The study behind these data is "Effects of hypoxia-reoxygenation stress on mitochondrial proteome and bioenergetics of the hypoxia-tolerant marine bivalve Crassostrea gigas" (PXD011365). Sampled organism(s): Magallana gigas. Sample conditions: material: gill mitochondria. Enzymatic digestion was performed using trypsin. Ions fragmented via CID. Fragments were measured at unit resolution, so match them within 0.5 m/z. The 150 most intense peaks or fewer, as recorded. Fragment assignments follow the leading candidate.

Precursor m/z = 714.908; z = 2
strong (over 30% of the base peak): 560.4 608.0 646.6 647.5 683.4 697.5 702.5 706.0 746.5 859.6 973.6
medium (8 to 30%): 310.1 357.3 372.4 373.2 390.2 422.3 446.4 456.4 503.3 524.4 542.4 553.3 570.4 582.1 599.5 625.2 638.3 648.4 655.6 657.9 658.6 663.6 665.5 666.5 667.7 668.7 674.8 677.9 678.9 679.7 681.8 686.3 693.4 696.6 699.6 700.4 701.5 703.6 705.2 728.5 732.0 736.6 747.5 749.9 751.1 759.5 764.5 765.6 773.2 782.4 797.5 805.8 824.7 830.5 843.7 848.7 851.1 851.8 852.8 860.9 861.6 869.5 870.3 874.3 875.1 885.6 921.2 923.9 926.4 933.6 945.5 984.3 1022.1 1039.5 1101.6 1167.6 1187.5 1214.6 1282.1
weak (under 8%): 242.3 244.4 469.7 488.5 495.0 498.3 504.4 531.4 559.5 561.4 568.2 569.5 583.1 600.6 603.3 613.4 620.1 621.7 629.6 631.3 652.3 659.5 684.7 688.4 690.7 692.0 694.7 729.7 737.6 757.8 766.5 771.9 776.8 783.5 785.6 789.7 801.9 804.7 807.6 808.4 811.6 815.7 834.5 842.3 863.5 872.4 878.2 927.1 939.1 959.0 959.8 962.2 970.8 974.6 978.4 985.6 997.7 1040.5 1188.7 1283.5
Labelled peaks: 390.2 -> y3+ +QDK; 503.3 -> y4+ +I; 560.4 -> y5+ +G; 647.5 -> y6+ +S; 746.5 -> y7+ +V; 859.6 -> y8+ +I; 973.6 -> y9+ +N; 1101.6 -> y10+ +Q; 1214.6 -> y11+ +L; 608.0 -> y11++; 658.6 -> y12++ +T; 456.4 -> b4+; 570.4 -> b5+ +N; 683.4 -> b6+ +I; 782.4 -> b7+ +V; 869.5 -> b8+ +S; 926.4 -> b9+ +G; 1167.6 -> b11+ +IQ; 310.1 -> b3-H2O+; 553.3 -> b5-NH3+; 665.5 -> b6-H2O+; 666.5 -> b6-NH3+; 764.5 -> b7-H2O+; 706.0 -> precursor-H2O++; 561.4 -> y5+ M+1; 648.4 -> y6+ M+1; 667.7 -> b6-NH3+ M+1; 747.5 -> y7+ M+1; 783.5 -> b7+ M+1; 974.6 -> y9+ M+1
Leading candidate: ITLQNIVSGIQDK
Match confidence: 0.99
Modified residues: none | Matched intensity: 35% | Cleavages seen: 11 of 12 | Precursor neutral mass: 1427.801 Da | Order not shown by the fragments: D12-K13